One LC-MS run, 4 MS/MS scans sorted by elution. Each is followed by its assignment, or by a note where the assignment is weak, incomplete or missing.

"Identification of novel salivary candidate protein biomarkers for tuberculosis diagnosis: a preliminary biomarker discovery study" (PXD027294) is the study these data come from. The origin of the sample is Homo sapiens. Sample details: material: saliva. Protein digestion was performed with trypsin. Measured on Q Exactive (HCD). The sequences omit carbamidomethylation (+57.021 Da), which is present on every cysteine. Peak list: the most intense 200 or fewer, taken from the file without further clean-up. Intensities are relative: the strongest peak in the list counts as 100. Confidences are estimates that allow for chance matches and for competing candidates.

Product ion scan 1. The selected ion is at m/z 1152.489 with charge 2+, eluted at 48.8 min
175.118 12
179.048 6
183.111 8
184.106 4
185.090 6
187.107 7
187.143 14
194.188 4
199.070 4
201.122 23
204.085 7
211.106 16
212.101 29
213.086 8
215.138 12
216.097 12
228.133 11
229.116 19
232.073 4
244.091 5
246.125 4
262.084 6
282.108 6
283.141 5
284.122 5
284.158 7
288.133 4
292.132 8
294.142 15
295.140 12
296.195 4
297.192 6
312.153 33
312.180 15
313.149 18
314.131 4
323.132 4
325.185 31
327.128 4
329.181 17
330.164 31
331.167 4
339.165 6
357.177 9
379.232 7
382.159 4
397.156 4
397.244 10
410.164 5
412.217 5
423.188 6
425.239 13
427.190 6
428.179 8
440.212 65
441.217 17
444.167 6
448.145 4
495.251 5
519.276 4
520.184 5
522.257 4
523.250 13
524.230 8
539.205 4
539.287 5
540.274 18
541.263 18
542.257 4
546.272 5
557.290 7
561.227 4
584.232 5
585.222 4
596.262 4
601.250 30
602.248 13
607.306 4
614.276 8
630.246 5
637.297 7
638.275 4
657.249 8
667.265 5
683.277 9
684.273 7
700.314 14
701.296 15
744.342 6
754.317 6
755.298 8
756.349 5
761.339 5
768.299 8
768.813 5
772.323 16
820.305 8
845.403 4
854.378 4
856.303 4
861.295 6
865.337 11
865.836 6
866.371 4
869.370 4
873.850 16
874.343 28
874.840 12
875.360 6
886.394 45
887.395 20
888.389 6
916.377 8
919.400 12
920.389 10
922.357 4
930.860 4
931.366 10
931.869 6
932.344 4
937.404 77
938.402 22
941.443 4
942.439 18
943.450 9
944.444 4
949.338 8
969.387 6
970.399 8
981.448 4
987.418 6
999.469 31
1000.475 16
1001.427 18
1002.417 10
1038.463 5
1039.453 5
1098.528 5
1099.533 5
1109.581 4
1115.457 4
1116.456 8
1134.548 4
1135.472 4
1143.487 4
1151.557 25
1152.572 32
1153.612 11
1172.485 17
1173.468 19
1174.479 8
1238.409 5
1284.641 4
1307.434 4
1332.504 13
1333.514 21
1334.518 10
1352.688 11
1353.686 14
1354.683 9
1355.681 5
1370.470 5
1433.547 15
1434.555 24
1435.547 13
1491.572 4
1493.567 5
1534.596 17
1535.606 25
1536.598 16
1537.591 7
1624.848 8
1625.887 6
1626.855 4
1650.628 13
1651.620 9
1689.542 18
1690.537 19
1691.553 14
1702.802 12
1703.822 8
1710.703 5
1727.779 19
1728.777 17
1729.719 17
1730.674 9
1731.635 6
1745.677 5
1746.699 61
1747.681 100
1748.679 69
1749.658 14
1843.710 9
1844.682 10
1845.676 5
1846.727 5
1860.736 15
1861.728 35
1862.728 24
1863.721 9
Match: EVTINPDTTCGN[Deamidated]DWVCEHR
Match confidence: 98%
Close rivals: none in contention
Annotation: y14 = 1747.68; y14 M+1 = 1748.68; internal INPD = 440.21; y6 = 886.39; y15 = 1861.73; b3-H2O = 312.15; b3 = 330.16; internal INP = 325.19; y4 = 601.25; y14++ = 874.34; y12 = 1535.61; y11 = 1434.56; y15 M+1 = 1862.73; a2 = 201.12; y10 = 1333.51; y6 M+1 = 887.40; y9 = 1173.47; b2 = 229.12; y7 = 1001.43; b5-NH3 = 540.27; internal TIN = 329.18; internal INPD M+1 = 441.22; y12 M+1 = 1536.60; b2-H2O = 211.11; y2 = 312.18; y5 = 700.31; y11 M+1 = 1435.55; y13 = 1650.63; b4-H2O = 425.24; y4 M+1 = 602.25; y14++ M+1 = 874.84; y1 = 175.12; y14-H2O++ = 865.34; y15++ = 931.37; y15-NH3 = 1844.68; y10 M+1 = 1334.52; y15 M+2 = 1863.72; y14-NH3 = 1730.67; y13 M+1 = 1651.62; y15-H2O = 1843.71; y12++ = 768.30; internal NPDT = 428.18; y8 = 1116.46; y9 M+1 = 1174.48; b5 = 557.29; y12 M+2 = 1537.59; y14-H2O++ M+1 = 865.84; y15++ M+1 = 931.87; y4-NH3 = 584.23; y10++ = 667.27; b5-H2O = 539.29; y15-NH3 M+1 = 1845.68; b16-NH3 = 1846.73; y6-NH3 = 869.37; y15-H2O++ = 922.36; parent-H2O++ = 1143.49; internal NPD = 327.13; b3 M+1 = 331.17

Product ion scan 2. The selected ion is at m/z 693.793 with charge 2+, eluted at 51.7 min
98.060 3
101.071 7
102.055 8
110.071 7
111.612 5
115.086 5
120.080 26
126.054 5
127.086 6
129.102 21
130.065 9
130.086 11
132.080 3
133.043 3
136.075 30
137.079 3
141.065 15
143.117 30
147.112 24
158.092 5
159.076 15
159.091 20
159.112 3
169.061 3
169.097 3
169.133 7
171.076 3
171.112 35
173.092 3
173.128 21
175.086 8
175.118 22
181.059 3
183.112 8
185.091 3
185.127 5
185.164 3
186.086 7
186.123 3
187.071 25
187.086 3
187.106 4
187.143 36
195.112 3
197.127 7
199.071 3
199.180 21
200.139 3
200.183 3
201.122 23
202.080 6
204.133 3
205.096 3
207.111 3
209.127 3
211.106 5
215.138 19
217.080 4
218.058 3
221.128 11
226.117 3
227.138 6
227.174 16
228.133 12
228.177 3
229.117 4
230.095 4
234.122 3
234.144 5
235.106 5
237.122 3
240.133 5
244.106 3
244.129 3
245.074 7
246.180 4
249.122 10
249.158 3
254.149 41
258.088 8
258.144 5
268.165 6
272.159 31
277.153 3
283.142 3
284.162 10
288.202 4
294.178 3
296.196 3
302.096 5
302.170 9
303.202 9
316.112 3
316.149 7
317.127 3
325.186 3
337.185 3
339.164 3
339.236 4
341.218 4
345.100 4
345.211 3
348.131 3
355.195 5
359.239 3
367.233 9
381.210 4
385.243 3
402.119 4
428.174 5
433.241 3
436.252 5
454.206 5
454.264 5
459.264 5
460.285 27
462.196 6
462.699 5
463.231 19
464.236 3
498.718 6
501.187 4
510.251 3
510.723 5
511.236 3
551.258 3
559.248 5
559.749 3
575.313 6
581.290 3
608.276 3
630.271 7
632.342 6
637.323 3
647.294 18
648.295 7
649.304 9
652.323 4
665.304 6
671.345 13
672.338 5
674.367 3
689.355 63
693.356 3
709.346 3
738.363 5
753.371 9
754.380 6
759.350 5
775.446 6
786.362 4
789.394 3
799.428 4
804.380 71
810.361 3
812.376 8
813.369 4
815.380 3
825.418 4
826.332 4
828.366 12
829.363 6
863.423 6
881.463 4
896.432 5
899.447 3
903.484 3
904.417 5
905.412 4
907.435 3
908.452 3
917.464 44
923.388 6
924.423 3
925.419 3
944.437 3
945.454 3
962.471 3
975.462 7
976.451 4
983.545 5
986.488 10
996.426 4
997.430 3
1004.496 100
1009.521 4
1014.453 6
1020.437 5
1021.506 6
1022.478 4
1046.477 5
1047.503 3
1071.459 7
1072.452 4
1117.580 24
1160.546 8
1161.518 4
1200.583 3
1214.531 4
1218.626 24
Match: ADEGWYW[Oxidation]CGVK
Match confidence: 40%
Close rivals: none of these (60%)
Annotation: Imm-Y = 136.08; b2 = 187.07; y1 = 147.11; y1-H2O = 129.10; Imm-W = 159.09; y4 = 463.23; a2 = 159.08; y6 = 828.37; y1-NH3 = 130.09; y3 = 303.20; Imm-E = 102.06; y8 = 1071.46; y5 = 665.30; y7 = 1014.45; y6 M+1 = 829.36; y2 = 246.18; b2-H2O = 169.06; b3 = 316.11; Imm-C(cam) = 133.04; y4 M+1 = 464.24; Imm-Y M+1 = 137.08

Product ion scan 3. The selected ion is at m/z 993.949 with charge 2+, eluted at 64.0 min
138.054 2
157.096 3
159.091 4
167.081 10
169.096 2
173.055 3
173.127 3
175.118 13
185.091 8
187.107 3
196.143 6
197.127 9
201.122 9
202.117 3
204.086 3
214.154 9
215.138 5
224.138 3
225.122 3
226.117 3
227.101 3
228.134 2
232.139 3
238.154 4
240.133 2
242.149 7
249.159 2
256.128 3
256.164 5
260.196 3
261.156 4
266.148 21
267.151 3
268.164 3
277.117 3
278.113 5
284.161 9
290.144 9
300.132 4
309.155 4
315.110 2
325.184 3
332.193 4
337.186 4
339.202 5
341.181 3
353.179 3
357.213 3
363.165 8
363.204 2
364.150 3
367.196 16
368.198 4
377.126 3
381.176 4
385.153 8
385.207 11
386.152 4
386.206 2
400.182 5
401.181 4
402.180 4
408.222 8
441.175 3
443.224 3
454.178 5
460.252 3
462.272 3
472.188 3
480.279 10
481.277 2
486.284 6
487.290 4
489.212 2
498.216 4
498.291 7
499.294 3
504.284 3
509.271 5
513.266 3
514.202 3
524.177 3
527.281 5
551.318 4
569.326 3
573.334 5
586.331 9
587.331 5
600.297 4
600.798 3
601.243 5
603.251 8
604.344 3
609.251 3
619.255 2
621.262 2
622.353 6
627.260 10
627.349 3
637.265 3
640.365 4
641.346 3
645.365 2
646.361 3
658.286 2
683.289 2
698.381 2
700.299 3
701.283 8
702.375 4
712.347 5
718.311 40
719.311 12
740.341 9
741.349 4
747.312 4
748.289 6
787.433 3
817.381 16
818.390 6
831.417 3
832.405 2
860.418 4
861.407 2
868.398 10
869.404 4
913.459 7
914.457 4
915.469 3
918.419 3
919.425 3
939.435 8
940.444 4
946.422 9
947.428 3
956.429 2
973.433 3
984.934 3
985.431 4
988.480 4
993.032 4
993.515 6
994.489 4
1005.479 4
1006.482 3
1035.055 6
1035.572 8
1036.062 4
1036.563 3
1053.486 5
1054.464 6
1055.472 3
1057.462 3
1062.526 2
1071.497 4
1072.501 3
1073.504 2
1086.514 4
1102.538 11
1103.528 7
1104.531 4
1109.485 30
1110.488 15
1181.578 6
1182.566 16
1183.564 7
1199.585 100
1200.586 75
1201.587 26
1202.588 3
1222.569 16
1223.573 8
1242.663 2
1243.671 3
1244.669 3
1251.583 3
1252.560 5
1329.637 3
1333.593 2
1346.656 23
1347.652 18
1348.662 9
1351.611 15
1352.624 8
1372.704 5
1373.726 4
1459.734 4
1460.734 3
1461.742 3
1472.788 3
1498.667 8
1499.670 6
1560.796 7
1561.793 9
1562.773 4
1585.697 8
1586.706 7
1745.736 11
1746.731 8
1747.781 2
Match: QLCSFEIYEVPW[Oxidation]EDR
Match confidence: 65%
Close rivals: QLCSFEIYEVP[Oxidation]WEDR (5%); none of these (30%)
Annotation for the first candidate: y5 = 718.31; y8 = 1109.49; y6 = 817.38; y9 = 1222.57; y8 M+1 = 1110.49; y10 = 1351.61; y1 = 175.12; y5 M+1 = 719.31; y13 = 1745.74; y7 = 946.42; a2 = 214.15; y2 = 290.14; y4-H2O = 603.25; y12 = 1585.70; y13 M+1 = 1746.73; y9 M+1 = 1223.57; y11 = 1498.67; y5-NH3 = 701.28; b3-NH3 = 385.15; y10 M+1 = 1352.62; b2 = 242.15; y12 M+1 = 1586.71; y11 M+1 = 1499.67; b6-NH3 = 748.29; y6 M+1 = 818.39; b10-NH3 = 1252.56; b6-H2O = 747.31; b3 = 402.18; Imm-W = 159.09; y3-H2O = 401.18; parent-NH3++ = 985.43; y5-H2O = 700.30; b4-NH3 = 472.19; internal SFE = 364.15; y7 M+1 = 947.43; b2-H2O = 224.14; b2-NH3 = 225.12; internal CSFE = 524.18; parent-H2O++ = 984.93; b5-NH3 = 619.26; y4 = 621.26; b4 = 489.21; y10-H2O = 1333.59

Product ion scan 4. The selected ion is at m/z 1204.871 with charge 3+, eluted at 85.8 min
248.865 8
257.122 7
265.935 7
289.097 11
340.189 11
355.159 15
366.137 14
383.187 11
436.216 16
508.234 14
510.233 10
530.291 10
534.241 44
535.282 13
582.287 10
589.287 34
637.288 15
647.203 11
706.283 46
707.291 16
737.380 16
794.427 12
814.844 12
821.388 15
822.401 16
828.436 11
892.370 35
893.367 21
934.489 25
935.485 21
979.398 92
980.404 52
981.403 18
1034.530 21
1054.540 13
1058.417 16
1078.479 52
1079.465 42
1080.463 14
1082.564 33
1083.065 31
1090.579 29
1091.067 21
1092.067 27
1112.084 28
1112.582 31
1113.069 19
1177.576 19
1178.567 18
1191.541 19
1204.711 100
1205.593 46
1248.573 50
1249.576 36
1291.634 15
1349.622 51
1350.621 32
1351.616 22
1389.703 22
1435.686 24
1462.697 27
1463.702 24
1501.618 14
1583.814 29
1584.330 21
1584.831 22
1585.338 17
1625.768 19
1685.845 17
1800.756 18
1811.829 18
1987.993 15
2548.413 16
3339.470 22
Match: DACQGDSGGPLSCPVEGLWYLTGIVSWGDACGAR via the M+1 peak
Match confidence: 90%
Close rivals: none in contention
Annotation: y9 = 979.40; y9 M+1 = 980.40; y10 = 1078.48; y13 = 1349.62; y12 = 1248.57; y7 = 706.28; y5 = 534.24; y12 M+1 = 1249.58; y8 = 892.37; y13 M+1 = 1350.62; y14 = 1462.70; y14 M+1 = 1463.70; y13 M+2 = 1351.62; y8 M+1 = 893.37; y15 = 1625.77; y11 = 1191.54; y9 M+2 = 981.40; y16 = 1811.83; b18 = 1800.76; b11 = 1058.42; y7 M+1 = 707.29; b15 = 1501.62; internal CQ = 289.10; b6 = 647.20